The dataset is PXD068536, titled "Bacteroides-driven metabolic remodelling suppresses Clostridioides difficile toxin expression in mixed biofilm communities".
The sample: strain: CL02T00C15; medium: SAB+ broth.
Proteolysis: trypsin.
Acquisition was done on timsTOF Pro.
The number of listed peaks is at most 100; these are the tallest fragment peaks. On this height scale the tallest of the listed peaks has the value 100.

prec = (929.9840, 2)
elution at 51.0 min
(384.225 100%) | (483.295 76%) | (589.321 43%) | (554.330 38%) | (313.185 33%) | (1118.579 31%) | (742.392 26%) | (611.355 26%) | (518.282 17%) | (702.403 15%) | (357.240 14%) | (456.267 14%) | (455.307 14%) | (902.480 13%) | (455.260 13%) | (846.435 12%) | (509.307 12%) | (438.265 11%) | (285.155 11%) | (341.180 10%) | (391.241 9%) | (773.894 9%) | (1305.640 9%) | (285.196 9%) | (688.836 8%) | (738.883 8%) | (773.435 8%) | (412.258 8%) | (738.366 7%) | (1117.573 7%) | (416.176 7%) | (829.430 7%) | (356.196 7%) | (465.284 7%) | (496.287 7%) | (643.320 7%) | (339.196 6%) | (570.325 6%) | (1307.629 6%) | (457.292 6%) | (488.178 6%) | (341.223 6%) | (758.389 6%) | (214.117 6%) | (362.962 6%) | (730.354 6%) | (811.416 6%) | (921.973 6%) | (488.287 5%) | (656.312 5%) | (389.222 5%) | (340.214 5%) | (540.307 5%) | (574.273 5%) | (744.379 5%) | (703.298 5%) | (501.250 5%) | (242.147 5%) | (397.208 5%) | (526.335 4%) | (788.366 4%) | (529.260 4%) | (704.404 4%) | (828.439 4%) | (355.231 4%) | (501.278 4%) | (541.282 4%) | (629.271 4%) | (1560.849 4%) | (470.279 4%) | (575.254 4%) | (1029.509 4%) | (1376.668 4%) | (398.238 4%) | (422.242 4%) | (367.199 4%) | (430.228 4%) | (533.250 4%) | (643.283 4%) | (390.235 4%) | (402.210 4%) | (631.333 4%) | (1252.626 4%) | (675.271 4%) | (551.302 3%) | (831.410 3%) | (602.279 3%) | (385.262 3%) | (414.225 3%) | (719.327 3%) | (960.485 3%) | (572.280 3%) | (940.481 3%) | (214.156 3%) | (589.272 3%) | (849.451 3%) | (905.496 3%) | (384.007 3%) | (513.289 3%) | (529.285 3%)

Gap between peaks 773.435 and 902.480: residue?
The interval measures 129.045 and matches glutamate (E), residue mass 129.043.

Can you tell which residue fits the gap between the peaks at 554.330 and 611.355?
The match is glycine (G): gap 57.025, residue mass 57.021.

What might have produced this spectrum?
AVAAAVAGMSQEAIAELEK
Probability correct: 99%
Alternatives: none in contention

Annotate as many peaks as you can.
m/z 214.117: internal AAA
m/z 214.156: a3
m/z 242.147: b3
m/z 313.185: b4
m/z 384.225: b5
m/z 416.176: internal SQEA
m/z 465.284: b6-H2O
m/z 483.295: b6
m/z 501.250: y4-NH3
m/z 518.282: y4
m/z 526.335: a7
m/z 554.330: b7
m/z 589.321: y5
m/z 611.355: b8
m/z 688.836: y13²⁺
m/z 702.403: y6
m/z 738.366: y14²⁺
m/z 742.392: b9
m/z 773.435: y7
m/z 773.894: y15²⁺
m/z 811.416: b10-H2O
m/z 829.430: b10
m/z 902.480: y8
m/z 1117.573: y10
m/z 1252.626: b14-H2O
m/z 1305.640: y12
m/z 1376.668: y13